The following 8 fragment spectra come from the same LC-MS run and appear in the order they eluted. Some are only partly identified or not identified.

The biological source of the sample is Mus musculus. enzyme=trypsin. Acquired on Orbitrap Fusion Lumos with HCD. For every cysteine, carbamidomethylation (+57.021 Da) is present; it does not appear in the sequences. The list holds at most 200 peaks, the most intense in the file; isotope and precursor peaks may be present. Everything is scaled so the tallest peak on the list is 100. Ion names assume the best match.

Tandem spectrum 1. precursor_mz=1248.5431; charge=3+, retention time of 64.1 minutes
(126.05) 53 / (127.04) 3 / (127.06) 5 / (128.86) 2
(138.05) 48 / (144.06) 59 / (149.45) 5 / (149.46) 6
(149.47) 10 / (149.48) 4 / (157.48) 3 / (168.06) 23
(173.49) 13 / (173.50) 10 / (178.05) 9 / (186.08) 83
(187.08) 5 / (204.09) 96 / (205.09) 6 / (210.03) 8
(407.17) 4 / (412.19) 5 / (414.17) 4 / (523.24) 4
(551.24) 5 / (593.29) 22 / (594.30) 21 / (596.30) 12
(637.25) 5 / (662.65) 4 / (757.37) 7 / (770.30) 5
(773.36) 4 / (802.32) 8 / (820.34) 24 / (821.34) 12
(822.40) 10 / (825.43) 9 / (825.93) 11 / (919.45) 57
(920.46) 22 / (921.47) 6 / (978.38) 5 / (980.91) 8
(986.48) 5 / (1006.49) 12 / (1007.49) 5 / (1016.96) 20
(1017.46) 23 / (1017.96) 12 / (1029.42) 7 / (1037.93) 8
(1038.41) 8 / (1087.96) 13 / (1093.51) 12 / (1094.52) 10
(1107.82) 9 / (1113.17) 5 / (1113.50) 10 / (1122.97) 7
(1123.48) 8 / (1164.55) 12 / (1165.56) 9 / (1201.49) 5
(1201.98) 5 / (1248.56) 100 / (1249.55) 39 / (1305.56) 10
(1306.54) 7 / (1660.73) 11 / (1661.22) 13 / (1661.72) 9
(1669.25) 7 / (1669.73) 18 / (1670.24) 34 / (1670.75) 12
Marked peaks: no assignments
Match: no peptide assigned
Measured neutral mass: 3742.607 Da

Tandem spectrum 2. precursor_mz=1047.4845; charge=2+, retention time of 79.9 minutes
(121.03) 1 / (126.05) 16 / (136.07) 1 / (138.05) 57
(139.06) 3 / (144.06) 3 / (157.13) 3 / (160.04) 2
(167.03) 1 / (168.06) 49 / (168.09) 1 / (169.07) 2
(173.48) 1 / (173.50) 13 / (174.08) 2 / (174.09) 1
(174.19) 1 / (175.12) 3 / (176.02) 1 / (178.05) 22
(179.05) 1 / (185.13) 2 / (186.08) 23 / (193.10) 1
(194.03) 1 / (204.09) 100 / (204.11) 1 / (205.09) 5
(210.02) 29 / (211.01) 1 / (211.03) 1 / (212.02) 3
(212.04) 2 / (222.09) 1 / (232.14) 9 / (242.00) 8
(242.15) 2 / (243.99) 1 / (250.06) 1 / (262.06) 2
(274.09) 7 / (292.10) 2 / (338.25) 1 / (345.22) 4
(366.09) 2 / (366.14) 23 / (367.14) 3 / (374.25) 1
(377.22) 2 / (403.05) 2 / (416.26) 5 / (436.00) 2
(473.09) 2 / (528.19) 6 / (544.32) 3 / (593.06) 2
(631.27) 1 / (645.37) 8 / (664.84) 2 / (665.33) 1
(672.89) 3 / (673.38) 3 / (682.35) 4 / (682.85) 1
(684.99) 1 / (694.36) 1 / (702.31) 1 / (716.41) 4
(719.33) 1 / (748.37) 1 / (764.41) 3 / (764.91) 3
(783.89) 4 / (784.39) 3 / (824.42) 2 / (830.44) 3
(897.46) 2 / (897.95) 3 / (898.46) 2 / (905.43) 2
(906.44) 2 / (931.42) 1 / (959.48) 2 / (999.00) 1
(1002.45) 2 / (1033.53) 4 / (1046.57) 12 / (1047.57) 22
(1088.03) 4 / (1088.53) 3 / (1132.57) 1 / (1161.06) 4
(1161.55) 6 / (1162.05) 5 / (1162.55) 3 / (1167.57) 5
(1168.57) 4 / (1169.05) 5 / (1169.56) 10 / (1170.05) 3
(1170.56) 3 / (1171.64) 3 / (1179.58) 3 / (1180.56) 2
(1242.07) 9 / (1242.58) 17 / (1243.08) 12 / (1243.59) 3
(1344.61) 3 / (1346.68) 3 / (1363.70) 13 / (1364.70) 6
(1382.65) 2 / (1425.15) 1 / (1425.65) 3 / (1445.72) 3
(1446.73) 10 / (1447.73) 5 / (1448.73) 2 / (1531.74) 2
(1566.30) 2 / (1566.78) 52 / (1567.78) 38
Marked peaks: y1 +R (175.12) | y2 +G (232.14) | y3 +L (345.22) | y4 +A (416.26) | y5 +Q (544.32) | y6 +T (645.37) | y7 +A (716.41) | y8 +N (830.44) | y9 +E (959.48) | y11 +GY (1179.58) | b2 +AL (185.13) | b3 +G (242.15) | b7 (719.33) | b11 (1132.57) | b6-NH3 (631.27) | b7-NH3 (702.31) | b9-NH3 (931.42) | b10-NH3 (1002.45) | a2 (157.13) | oxonium HexNAc fragment (138.05) | oxonium HexNAc fragment (144.06) | oxonium HexNAc-2H2O (168.06) | oxonium HexNAc-H2O (186.08) | oxonium HexNAc (204.09) | oxonium HexHexNAc (366.14) | oxonium Hex2HexNAc (528.19) | Y0++ (682.35) | Y1++ (783.89) | Y0 (1363.70) | Y1 (1566.78) | imm Y (136.07) | oxonium HexNAc fragment isotope (139.06) | oxonium HexNAc-2H2O isotope (169.07) | oxonium HexNAc isotope (205.09) | oxonium HexHexNAc isotope (367.14) | Y0++ isotope (682.85) | Y1++ isotope (784.39) | Y0 isotope (1364.70) | Y1 isotope (1567.78)
Match: ALGYENATQALGR carrying about 730 Da of N-glycan of unsettled composition [0.90]
Measured neutral mass: 2092.954 Da

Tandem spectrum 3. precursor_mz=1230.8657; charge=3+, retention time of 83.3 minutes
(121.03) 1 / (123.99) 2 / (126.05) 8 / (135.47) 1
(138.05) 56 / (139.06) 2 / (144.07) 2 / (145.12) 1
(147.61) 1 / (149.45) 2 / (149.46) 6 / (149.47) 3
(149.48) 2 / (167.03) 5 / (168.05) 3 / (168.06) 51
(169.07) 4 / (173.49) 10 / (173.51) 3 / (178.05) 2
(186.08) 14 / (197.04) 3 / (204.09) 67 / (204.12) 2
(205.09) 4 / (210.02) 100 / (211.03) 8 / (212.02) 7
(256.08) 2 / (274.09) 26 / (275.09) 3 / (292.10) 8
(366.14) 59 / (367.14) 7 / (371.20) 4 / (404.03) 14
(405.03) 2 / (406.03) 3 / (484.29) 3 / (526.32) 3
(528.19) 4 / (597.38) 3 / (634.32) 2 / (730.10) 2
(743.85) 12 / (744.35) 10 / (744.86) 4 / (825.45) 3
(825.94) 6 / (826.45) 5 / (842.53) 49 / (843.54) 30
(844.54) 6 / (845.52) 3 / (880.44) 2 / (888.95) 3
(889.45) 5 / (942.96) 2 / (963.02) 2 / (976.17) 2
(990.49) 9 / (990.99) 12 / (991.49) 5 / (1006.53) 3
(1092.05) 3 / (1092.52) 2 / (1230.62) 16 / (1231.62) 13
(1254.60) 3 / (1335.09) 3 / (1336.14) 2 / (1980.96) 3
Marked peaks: y3 +HSK (371.20) | y4 +I (484.29) | y5 +I (597.38) | oxonium HexNAc fragment (138.05) | oxonium HexNAc fragment (144.07) | oxonium HexNAc-2H2O (168.06) | oxonium HexNAc-H2O (186.08) | oxonium HexNAc (204.09) | oxonium NeuAc-H2O (274.09) | oxonium NeuAc (292.10) | oxonium HexHexNAc (366.14) | oxonium Hex2HexNAc (528.19) | Y0++ (888.95) | Y1++ (990.49) | Y5++ (1335.09) | oxonium HexNAc fragment isotope (139.06) | oxonium HexNAc-2H2O isotope (169.07) | oxonium HexNAc isotope (205.09) | oxonium NeuAc-H2O isotope (275.09) | oxonium HexHexNAc isotope (367.14) | Y0++ isotope (889.45) | Y1++ isotope (990.99) | Y1++ 2nd isotope (991.49)
Match: FTCN[+1913.6770]QTTDVIIIHSK [0.90]
Molecular formula: C150H244N26O78S | Calculated monoisotopic mass: 3689.5646 Da | Measured neutral mass: 3689.575 Da

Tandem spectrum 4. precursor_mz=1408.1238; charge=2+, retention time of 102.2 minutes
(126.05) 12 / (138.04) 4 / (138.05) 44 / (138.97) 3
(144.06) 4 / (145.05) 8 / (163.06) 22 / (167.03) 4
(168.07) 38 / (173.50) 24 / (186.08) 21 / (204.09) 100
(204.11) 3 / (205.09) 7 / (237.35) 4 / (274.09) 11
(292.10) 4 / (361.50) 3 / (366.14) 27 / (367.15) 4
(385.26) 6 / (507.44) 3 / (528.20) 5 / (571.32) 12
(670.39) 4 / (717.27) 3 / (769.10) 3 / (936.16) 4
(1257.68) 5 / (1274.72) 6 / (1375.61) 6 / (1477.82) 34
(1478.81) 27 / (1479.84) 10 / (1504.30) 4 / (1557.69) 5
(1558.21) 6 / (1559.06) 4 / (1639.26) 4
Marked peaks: y3 +PLR (385.26) | y5 +GE (571.32) | y6 +V (670.39) | oxonium HexNAc fragment (138.05) | oxonium HexNAc fragment (144.06) | oxonium HexNAc-2H2O (168.07) | oxonium HexNAc-H2O (186.08) | oxonium HexNAc (204.09) | oxonium HexHexNAc (366.14) | oxonium Hex2HexNAc (528.20) | Y0 (1274.72) | Y1 (1477.82) | oxonium HexNAc isotope (205.09) | oxonium HexHexNAc isotope (367.15) | Y1 isotope (1478.81)
Match: LNYTLVGEPLR with an N-glycan of about 1541 Da, composition not settled [0.90]
Measured neutral mass: 2814.233 Da

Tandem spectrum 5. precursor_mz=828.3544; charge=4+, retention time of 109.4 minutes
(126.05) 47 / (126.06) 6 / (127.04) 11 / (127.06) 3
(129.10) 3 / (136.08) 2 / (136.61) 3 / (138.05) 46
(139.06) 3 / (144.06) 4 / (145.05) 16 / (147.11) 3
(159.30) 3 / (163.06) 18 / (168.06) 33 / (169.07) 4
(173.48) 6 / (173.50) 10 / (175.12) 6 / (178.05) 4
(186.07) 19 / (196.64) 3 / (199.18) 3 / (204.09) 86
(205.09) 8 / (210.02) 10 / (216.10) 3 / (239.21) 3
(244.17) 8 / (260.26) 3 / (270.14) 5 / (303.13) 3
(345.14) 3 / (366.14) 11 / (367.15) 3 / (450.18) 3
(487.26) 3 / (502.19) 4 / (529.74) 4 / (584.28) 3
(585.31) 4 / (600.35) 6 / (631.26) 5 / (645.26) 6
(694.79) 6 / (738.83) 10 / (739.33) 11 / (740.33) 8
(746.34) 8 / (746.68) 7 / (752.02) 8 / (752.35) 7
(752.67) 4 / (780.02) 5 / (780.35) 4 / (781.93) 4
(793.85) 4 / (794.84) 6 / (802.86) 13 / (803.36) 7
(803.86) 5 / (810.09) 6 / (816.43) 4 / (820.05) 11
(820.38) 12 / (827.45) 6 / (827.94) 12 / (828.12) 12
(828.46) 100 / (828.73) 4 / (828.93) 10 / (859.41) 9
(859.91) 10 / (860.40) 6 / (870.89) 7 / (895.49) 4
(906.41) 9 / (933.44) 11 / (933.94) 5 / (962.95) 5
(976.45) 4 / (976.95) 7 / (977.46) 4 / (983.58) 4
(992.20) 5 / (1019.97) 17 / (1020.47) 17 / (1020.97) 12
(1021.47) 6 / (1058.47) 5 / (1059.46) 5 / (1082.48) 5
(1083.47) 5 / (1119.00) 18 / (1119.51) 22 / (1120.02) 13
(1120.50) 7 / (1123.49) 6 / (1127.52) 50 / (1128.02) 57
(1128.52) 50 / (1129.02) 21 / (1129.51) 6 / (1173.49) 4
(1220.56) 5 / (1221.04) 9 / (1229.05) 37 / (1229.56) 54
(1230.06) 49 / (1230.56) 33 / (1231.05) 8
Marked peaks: y1 +R (175.12) | y3 +CD (450.18) | y8 (1058.47) | y8++ (529.74) | y9 +D (1173.49) | y12++ +GFV (738.83) | y13++ +Q (802.86) | y14++ +I (859.41) | y16++ +SF (976.45) | y17++ +S (1019.97) | b2 +TN (216.10) | b3 +S (303.13) | y13-H2O++ (793.85) | oxonium HexNAc fragment (138.05) | oxonium HexNAc fragment (144.06) | oxonium HexNAc-2H2O (168.06) | oxonium HexNAc-H2O (186.07) | oxonium HexNAc (204.09) | oxonium HexHexNAc (366.14) | Y0+++ (752.02) | Y0++ (1127.52) | Y1++ (1229.05) | oxonium HexNAc fragment isotope (139.06) | oxonium HexNAc-2H2O isotope (169.07) | oxonium HexNAc isotope (205.09) | y12++ isotope (739.33) | Y0+++ isotope (752.35) | y13++ isotope (803.36) | y13++ 2nd isotope (803.86) | y14++ isotope (859.91) | y14++ 2nd isotope (860.40) | y16++ isotope (976.95) | y16++ 2nd isotope (977.46) | y17++ isotope (1020.47) | y17++ 2nd isotope (1020.97) | y17++ 3rd isotope (1021.47) | Y0++ isotope (1128.02) | Y0++ 2nd isotope (1128.52) | Y0++ 3rd isotope (1129.02) | Y1++ isotope (1229.56) | Y1++ 2nd isotope (1230.06) | Y1++ 3rd isotope (1230.56)
Match: TN[+1054.3700]SSFIQGFVDHVKEDCDR with an M+2 precursor [0.90]
Molecular formula: C135H210N30O64S | Calculated monoisotopic mass: 3307.3821 Da | Measured neutral mass: 3309.388 Da (M+2 peak)

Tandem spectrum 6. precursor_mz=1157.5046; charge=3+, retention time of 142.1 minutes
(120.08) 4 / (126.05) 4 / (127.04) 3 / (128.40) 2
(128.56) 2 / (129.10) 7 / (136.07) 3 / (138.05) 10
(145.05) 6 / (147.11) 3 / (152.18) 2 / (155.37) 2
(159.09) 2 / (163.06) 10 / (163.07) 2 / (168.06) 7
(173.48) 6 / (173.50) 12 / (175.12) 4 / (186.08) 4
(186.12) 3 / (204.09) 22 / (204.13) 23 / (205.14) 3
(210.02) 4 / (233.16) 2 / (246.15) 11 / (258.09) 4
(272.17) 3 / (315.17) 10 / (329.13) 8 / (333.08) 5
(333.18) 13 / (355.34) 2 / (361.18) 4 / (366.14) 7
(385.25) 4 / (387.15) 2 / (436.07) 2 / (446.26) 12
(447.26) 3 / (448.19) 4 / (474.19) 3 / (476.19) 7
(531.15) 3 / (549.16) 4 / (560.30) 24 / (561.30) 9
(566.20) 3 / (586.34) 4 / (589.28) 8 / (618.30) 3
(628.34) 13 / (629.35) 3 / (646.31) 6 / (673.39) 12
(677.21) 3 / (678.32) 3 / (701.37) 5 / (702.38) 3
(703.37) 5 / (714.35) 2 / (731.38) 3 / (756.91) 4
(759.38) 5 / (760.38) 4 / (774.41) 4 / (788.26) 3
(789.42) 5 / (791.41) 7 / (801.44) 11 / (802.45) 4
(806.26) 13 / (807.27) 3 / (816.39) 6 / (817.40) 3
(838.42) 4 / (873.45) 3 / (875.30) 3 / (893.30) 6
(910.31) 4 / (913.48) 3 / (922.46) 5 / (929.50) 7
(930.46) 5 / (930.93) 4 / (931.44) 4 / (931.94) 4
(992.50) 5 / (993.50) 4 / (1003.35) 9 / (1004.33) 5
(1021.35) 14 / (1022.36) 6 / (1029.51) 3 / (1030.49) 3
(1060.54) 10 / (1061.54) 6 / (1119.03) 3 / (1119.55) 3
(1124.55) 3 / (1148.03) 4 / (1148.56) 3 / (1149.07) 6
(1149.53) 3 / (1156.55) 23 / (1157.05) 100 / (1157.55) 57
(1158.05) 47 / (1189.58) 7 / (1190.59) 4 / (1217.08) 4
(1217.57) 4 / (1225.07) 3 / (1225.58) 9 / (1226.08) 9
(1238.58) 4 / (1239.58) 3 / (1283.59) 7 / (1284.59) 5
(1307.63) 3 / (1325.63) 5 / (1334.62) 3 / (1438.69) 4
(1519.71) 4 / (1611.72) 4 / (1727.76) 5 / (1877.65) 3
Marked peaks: y1 +K (147.11) | y6 (703.37) | y11 (1238.58) | y12 +S (1325.63) | b9 (930.46) | b12++ +ASF (618.30) | y1-H2O (129.10) | y10-H2O (1119.55) | y12-H2O (1307.63) | a2 (186.12) | oxonium HexNAc fragment (138.05) | oxonium HexNAc-2H2O (168.06) | oxonium HexNAc-H2O (186.08) | oxonium HexNAc (204.09) | oxonium HexHexNAc (366.14) | Y1+++ (714.35) | Y4++ (1334.62) | imm F (120.08) | y11 isotope (1239.58)
Match: NVSSKPSTEASFSKPEDK with an N-glycan of about 1533 Da, composition not settled [0.90]
Measured neutral mass: 3469.492 Da

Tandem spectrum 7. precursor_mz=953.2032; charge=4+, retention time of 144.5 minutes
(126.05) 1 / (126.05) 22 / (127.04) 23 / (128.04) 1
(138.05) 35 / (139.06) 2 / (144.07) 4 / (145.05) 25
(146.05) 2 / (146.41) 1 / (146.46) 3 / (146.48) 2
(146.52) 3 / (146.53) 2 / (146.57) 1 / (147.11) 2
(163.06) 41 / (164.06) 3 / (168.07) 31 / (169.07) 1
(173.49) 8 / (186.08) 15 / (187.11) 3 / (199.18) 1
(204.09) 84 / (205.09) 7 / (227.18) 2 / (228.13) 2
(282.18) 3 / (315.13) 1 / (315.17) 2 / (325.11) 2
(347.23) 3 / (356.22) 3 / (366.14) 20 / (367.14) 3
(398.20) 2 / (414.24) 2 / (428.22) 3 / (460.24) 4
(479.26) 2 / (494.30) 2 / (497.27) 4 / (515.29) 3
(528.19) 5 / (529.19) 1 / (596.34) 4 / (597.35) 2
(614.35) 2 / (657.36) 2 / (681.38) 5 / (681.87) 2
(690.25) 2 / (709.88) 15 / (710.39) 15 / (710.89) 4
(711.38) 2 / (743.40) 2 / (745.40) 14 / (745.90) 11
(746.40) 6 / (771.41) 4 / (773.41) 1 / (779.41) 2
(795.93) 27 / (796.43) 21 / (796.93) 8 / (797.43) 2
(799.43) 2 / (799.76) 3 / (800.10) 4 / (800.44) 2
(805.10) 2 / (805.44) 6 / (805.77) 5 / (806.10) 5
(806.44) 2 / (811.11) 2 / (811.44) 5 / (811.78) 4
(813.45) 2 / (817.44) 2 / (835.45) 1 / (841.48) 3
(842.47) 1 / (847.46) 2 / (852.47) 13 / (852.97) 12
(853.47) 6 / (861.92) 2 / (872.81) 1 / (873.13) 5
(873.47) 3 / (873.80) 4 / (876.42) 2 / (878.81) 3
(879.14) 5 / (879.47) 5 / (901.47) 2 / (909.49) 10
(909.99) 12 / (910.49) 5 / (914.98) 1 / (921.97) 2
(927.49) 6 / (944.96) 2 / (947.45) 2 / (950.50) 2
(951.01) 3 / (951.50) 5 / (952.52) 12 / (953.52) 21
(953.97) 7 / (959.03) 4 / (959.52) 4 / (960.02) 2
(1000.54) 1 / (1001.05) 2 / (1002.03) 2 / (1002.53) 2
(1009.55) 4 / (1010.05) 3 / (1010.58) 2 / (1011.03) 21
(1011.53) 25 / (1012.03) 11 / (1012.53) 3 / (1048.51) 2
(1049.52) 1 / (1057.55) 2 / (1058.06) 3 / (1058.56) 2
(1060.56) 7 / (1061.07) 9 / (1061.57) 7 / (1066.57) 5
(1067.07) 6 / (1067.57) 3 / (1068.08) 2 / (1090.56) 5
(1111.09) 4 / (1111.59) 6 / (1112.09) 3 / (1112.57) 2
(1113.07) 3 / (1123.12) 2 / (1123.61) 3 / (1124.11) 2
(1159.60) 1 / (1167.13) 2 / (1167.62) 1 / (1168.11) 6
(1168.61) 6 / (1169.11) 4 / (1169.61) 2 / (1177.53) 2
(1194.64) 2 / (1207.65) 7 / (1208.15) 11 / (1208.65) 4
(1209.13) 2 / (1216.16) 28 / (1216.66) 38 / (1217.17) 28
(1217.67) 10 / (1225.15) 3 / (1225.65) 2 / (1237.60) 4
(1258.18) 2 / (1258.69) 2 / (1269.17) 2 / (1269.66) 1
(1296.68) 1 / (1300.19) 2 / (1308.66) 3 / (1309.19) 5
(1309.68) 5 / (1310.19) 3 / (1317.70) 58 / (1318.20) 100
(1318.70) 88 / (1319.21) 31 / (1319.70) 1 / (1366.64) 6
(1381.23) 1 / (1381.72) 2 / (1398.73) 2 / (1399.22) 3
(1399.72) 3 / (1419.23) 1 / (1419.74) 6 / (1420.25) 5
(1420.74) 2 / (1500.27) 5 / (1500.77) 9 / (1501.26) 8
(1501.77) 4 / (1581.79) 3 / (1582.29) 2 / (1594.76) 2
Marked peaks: y11++ (681.38) | y12++ +G (709.88) | y13++ +A (745.40) | y13+++ (497.27) | y14++ +T (795.93) | y15++ +L (852.47) | y16++ +N (909.49) | y17++ +V (959.03) | y18++ +T (1009.55) | y19++ +N (1066.57) | y19+++ (711.38) | y20++ +I (1123.12) | b2 +VS (187.11) | b4 +IN (414.24) | b5 +T (515.29) | b6 +V (614.35) | b8 +NL (841.48) | y17-NH3++ (950.50) | y19-NH3++ (1058.06) | b3-H2O (282.18) | b6-H2O (596.34) | b7-H2O (710.39) | oxonium HexNAc fragment (138.05) | oxonium HexNAc fragment (144.07) | oxonium HexNAc-2H2O (168.07) | oxonium HexNAc-H2O (186.08) | oxonium HexNAc (204.09) | oxonium HexHexNAc (366.14) | oxonium Hex2HexNAc (528.19) | Y0+++ (811.11) | Y1+++ (878.81) | Y0++ (1216.16) | Y1++ (1317.70) | Y3++ (1500.27) | int. IN (228.13) | int. SIN (315.17) | oxonium HexNAc fragment isotope (139.06) | oxonium HexNAc-2H2O isotope (169.07) | oxonium HexNAc isotope (205.09) | oxonium HexHexNAc isotope (367.14) | oxonium Hex2HexNAc isotope (529.19) | b6-H2O isotope (597.35) | y11++ isotope (681.87) | y13++ isotope (745.90) | y13++ 2nd isotope (746.40) | y14++ isotope (796.43) | y14++ 2nd isotope (796.93) | y14++ 3rd isotope (797.43) | Y0+++ isotope (811.44) | Y0+++ 2nd isotope (811.78) | y15++ isotope (852.97) | y15++ 2nd isotope (853.47) | Y1+++ isotope (879.14) | Y1+++ 2nd isotope (879.47) | y16++ isotope (909.99) | y16++ 2nd isotope (910.49) | y17-NH3++ isotope (951.01) | y17-NH3++ 2nd isotope (951.50) | y17++ isotope (959.52) | y17++ 2nd isotope (960.02) | y18++ isotope (1010.05) | y19-NH3++ isotope (1058.56) | y19++ isotope (1067.07) | y19++ 2nd isotope (1067.57) | y20++ isotope (1123.61) | y20++ 2nd isotope (1124.11) | Y0++ isotope (1216.66) | Y0++ 2nd isotope (1217.17) | Y0++ 3rd isotope (1217.67) | Y1++ isotope (1318.20) | Y1++ 2nd isotope (1318.70) | Y1++ 3rd isotope (1319.21) | Y3++ isotope (1500.77) | Y3++ 2nd isotope (1501.26) | Y3++ 3rd isotope (1501.77)
Match: VSINTVNLTAGPQVMEVTVFRR with an N-glycan of about 1378 Da, composition not settled [0.90]
Measured neutral mass: 3808.784 Da

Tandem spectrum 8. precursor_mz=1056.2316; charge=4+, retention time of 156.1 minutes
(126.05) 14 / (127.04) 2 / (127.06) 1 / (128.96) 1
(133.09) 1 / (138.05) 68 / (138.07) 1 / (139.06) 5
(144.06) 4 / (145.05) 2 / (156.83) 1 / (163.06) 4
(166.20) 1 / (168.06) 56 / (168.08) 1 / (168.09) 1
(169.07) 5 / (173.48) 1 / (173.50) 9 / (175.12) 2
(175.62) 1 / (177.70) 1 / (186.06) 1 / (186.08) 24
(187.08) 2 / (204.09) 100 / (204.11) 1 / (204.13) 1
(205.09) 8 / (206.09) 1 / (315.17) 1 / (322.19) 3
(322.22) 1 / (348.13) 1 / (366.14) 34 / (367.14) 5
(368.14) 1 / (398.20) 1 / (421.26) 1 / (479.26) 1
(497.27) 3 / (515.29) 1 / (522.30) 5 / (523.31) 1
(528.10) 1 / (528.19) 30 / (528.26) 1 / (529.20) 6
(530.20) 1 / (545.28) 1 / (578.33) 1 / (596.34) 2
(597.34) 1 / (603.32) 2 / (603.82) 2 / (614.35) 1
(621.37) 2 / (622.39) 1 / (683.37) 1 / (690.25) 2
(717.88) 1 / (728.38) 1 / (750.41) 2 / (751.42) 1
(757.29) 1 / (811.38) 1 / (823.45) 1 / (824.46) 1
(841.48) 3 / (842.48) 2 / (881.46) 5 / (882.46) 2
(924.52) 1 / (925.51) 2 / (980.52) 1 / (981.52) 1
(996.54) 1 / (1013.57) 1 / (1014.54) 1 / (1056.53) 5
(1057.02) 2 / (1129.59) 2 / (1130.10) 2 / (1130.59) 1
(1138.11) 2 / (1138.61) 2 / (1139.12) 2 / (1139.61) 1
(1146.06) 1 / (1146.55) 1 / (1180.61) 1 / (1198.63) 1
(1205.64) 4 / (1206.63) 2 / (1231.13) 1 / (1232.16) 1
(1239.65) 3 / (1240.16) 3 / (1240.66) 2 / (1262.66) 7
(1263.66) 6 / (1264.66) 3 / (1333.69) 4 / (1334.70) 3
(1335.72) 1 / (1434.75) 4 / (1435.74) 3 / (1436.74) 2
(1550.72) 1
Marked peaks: y1 +R (175.12) | y2 +F (322.19) | y3 +V (421.26) | y4 +T (522.30) | y5 +V (621.37) | y6 +E (750.41) | y7 +M (881.46) | y8 +V (980.52) | y10 +PQ (1205.64) | y10++ (603.32) | y11 +G (1262.66) | y12 +A (1333.69) | y13 +T (1434.75) | b5 (515.29) | b6 +V (614.35) | b8 +NL (841.48) | b5-H2O (497.27) | b6-H2O (596.34) | b9-H2O (924.52) | b10-NH3 (996.54) | oxonium HexNAc fragment (138.05) | oxonium HexNAc fragment (144.06) | oxonium HexNAc-2H2O (168.06) | oxonium HexNAc-H2O (186.08) | oxonium HexNAc (204.09) | oxonium HexHexNAc (366.14) | oxonium Hex2HexNAc (528.19) | Y0++ (1138.11) | Y1++ (1239.65) | int. SIN (315.17) | oxonium HexNAc fragment isotope (139.06) | oxonium HexNAc-2H2O isotope (169.07) | oxonium HexNAc-H2O isotope (187.08) | oxonium HexNAc isotope (205.09) | oxonium HexNAc 2nd isotope (206.09) | oxonium HexHexNAc isotope (367.14) | y4 isotope (523.31) | oxonium Hex2HexNAc isotope (529.20) | oxonium Hex2HexNAc 2nd isotope (530.20) | b6-H2O isotope (597.34) | y10++ isotope (603.82) | y6 isotope (751.42) | b8 isotope (842.48) | y7 isotope (882.46) | y8 isotope (981.52) | Y0++ isotope (1138.61) | Y0++ 2nd isotope (1139.12) | Y1++ isotope (1240.16) | Y1++ 2nd isotope (1240.66) | y11 isotope (1263.66) | y11 2nd isotope (1264.66) | y12 isotope (1334.70) | y13 isotope (1435.74) | y13 2nd isotope (1436.74)
Match: VSINTVN[+1946.6873]LTAGPQVMEVTVFR [0.90]
Molecular formula: C174H289N31O86S | Calculated monoisotopic mass: 4220.8915 Da | Measured neutral mass: 4220.897 Da